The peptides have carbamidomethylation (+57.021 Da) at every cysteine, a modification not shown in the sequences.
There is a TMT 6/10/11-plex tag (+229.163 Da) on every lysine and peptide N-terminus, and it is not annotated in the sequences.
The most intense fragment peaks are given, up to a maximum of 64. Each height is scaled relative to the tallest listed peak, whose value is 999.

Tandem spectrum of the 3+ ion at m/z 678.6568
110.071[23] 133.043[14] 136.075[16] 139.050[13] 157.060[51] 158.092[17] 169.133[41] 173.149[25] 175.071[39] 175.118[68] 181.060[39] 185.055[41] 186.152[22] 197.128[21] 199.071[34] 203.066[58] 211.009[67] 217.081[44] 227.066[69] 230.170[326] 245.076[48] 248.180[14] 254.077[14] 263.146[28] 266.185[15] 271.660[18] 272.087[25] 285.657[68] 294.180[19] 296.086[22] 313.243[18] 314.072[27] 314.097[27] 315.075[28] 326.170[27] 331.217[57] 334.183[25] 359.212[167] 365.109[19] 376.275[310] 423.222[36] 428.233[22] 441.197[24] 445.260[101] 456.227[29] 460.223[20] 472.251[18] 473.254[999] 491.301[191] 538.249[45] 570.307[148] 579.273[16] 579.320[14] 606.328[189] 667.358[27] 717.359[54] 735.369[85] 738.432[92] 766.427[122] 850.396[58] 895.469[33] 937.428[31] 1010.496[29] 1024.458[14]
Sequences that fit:
1. ENPPVEDSSDEDDK (near certain)
Modifications: only the fixed ones | Monoisotopic mass: 2032.9479 Da | Error: +0.3 ppm | Intensity explained: 82% | Bonds covered: 13 of 13 | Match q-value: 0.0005 | Protein's organism: Homo sapiens | Residues the ladder does not order: none
Assigned peaks: 157.06 -> int(SS-18), 169.13 -> int(PV-28), 175.07 -> int(SS), 185.06 -> int(DS-18), 197.13 -> int(PV), 203.07 -> int(DS), 217.08 -> int(ED-28), 227.07 -> int(ED-18), 230.17 -> tag ion, 245.08 -> int(ED), 294.18 -> int(PPV), 326.17 -> int(PVE), 331.22 -> a_1, 359.21 -> b_1, 376.28 -> y_1, 423.22 -> int(PPVE), 441.20 -> int(PVED), 445.26 -> a_2, 456.23 -> b_2-17, 473.25 -> b_2, 491.30 -> y_2, 538.25 -> int(PPVED), 570.31 -> b_3, 606.33 -> y_3, 667.36 -> b_4, 717.36 -> y_4-18, 735.37 -> y_4, 738.43 -> a_5, 766.43 -> b_5, 850.40 -> y_5, 895.47 -> b_6, 937.43 -> y_6, 1010.50 -> b_7, 1024.46 -> y_7

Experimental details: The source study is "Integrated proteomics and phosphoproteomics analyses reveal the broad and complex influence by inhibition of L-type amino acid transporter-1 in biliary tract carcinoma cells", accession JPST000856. The sample was sourced from Homo sapiens. Cells treated with JPH203 for 1 day; proteins digested, TMT-labelled, phosphopeptides enriched by immobilized metal affinity chromatography (IMAC) or whole proteome analysed; fractionated; LC-MS/MS on Q Exactive with MS2-based TMT quantitation. Conditions of this sample: strain: KKU-055; material: biliary tract cancer cells; extract: whole proteome. The proteins underwent trypsin digestion. Run on Q Exactive.